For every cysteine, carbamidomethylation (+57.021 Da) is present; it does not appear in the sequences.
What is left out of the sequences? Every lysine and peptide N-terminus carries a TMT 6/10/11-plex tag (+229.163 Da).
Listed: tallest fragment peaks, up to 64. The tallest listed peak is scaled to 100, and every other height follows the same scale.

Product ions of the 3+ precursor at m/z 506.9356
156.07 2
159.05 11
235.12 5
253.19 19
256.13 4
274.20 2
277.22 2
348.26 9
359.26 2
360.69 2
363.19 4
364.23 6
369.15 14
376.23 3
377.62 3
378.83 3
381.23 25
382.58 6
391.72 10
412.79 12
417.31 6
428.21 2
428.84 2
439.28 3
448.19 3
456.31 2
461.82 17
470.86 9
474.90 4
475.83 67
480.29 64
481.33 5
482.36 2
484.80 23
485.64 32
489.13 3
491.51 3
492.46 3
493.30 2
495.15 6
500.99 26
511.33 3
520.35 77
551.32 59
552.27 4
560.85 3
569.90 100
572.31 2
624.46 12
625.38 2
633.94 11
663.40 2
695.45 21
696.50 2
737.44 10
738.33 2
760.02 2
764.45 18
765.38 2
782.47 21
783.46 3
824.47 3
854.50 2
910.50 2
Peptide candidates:
  EPPAASWAVQPH	near certain, 99%
Precursor mass error: +1.3 ppm; Explained intensity: 84%; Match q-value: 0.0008; Protein match: Xaa-Arg dipeptidase (PM20D2, Q8IYS1); Protein positions: 69-80; Specificity: one end was not made by the enzyme; Stretches of unproven order: P3-A4
Assigned peaks: b9(2+) = 569.90 | b8(2+) = 520.35 | b7-H2O(2+) = 475.83 | y4 = 480.29 | y5 = 551.32 | precursor-H2O(3+) = 500.99 | y3 = 381.23 | b7(2+) = 484.80 | b6 = 782.47 | b5 = 695.45 | y2 = 253.19 | b6-H2O = 764.45 | y6(2+) = 369.15 | y7(2+) = 412.79 | b4 = 624.46 | imm(W) = 159.05 | b10(2+) = 633.94 | y6 = 737.44 | b6(2+) = 391.72 | b5(2+) = 348.26 | y3-NH3 = 364.23 | y2-H2O = 235.12 | y4 M+1 = 481.33 | y3-H2O = 363.19 | y5 M+1 = 552.27 | b6 M+1 = 783.46 | b9-H2O(2+) = 560.85 | y7 = 824.47 | b8-H2O(2+) = 511.33 | y8(2+) = 448.19 | b6-H2O M+1 = 765.38 | b1 = 359.26 | y1 = 156.07 | y6 M+1 = 738.33 | b5 M+1 = 696.50 | b2 = 456.31 | b4 M+1 = 625.38

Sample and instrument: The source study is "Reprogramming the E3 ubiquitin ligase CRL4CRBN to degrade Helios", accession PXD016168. Species of origin: Homo sapiens. Sample details: run type: fraction series; strain: Jurkat; material: cells; health: T-cell acute lymphoblastic leukemia cell line; time: 4 hours; tmt channels: vehicle (DMSO) x3, ALV1 1 µM, ALV2 1 µM; fraction: 23. Proteins were cut into peptides with trypsin. Recorded with CID fragmentation (instrument: Orbitrap Fusion Lumos). Fragments were measured at unit resolution, so match them within 0.5 m/z.